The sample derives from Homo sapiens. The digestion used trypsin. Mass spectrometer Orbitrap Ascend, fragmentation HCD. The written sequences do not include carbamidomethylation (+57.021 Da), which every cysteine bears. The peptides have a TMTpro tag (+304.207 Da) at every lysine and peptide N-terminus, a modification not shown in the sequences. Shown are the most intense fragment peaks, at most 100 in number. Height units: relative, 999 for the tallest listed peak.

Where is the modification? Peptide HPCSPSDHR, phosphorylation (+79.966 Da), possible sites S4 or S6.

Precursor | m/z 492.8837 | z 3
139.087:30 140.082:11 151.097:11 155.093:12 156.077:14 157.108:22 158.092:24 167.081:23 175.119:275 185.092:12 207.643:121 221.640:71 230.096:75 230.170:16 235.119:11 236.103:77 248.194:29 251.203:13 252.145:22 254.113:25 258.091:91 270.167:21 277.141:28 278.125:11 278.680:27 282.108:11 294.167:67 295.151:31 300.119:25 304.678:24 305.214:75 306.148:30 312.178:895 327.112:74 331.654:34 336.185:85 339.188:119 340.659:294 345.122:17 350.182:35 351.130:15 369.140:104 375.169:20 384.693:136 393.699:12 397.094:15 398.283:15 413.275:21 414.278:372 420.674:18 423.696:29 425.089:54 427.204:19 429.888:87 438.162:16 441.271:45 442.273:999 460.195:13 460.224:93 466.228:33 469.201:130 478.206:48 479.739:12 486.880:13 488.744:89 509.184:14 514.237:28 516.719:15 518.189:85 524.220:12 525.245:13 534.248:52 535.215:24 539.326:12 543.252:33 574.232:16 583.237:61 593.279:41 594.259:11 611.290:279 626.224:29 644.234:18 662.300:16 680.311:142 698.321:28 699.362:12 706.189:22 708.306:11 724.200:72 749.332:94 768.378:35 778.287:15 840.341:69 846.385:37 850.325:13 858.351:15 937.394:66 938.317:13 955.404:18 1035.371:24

Answer: S4 (HPCS[Phospho]PSDHR). S4 fits y5++ at 306.148, y4 at 514.237 and y5 at 611.290; the alternative, S6, fails to.

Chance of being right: 0.99
Peak identities:
175.12,y1
312.18,y2
427.20,y3
514.24,y4
611.29,y5
306.15,y5++
778.29,y6
938.32,y7
1035.37,y8
518.19,y8++
442.27,b1
221.64,b1++
539.33,b2
270.17,b2++
699.36,b3
350.18,b3++
583.24,b7++
157.11,y1-H2O
158.09,y1-NH3
294.17,y2-H2O
295.15,y2-NH3
593.28,y5-H2O
594.26,y5-NH3
680.31,y6-H3PO4
340.66,y6-H3PO4++
840.34,y7-H3PO4
420.67,y7-H3PO4++
937.39,y8-H3PO4
469.20,y8-H3PO4++
509.18,y8-H2O++
768.38,b4-H3PO4
384.69,b4-H3PO4++
516.72,b6-H2O++
534.25,b7-H3PO4++
574.23,b7-H2O++
414.28,a1
460.22,parent-H3PO4+++
486.88,parent-H2O+++
167.08,internal PS-H2O
185.09,internal PS
230.10,internal PC-CO
258.09,internal PC
282.11,internal PSD-H2O
300.12,internal PSD
425.09,internal PCS[Phospho]
724.20,internal PCS[Phospho]PSD
305.21,tag ion